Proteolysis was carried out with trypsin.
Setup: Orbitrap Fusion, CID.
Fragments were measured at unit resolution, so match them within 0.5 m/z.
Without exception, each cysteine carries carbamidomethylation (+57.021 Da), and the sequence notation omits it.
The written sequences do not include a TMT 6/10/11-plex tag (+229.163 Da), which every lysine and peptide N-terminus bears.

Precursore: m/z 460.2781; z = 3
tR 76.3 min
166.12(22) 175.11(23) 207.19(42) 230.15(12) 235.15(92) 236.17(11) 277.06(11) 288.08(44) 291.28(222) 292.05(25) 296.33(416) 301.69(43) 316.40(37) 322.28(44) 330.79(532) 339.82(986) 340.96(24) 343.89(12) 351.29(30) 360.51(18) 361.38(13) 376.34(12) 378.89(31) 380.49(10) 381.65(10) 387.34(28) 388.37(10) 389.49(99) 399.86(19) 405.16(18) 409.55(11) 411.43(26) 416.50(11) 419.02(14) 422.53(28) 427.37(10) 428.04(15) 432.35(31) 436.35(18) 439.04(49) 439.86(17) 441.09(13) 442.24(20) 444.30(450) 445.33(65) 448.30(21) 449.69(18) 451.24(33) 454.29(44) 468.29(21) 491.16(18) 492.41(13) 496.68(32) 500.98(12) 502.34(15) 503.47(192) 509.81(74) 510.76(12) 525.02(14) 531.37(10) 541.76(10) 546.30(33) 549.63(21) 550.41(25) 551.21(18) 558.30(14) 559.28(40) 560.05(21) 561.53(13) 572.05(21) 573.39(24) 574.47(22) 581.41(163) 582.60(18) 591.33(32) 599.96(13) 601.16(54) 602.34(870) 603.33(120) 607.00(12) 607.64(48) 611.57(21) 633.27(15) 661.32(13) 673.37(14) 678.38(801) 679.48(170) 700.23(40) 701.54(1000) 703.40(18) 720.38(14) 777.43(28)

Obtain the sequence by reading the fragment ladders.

At charge 3+, a precursor m/z of 460.2781 gives a neutral mass of 1377.812 Da.

y ions read from the C-terminal end; the starting point is water plus a proton (19.018):
y1 175.11: +156.09 = R
y3 387.34: +212.23 = a gap consistent with D + P, or L/I + V
y4 444.30: +56.96 = G
y5 581.41: +137.11 = H
y6 678.38: +96.97 = P
y7 777.43: +99.05 = V
From the last y ion to the whole peptide (MH+): 601.39 = a mass that would fit W + W, after taking off the terminal +229.16

b series | from N-terminus | start H+ (1.007):
b2 432.35: +431.34 = a gap consistent with A + M, or D + S, or T + T, after taking off the terminal +229.16
b3 503.47: +71.12 = A
b4 602.34: +98.87 = V
b5 701.54: +99.20 = V

Partial sequence: <431.34>AVVPHG<212.23>R.

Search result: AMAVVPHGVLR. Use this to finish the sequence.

431.34 = (+229.16)-AM (calculated 431.241)
212.23 = VL (calculated 212.152)
Whole peptide: calculated 1377.812 Da, measured 1377.812.

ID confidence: 0.98
Fragment matches:
- 175.11: y1
- 291.28: y5²⁺
- 339.82: y6²⁺
- 387.34: y3
- 388.37: y3 M+1
- 389.49: y7²⁺
- 432.35: b2
- 439.04: y8²⁺
- 444.30: y4
- 445.33: y4 M+1
- 468.29: b7²⁺
- 503.47: b3
- 546.30: b9²⁺
- 581.41: y5
- 582.60: y5 M+1
- 602.34: b4
- 603.33: b4 M+1
- 678.38: y6
- 679.48: y6 M+1
- 701.54: b5
- 777.43: y7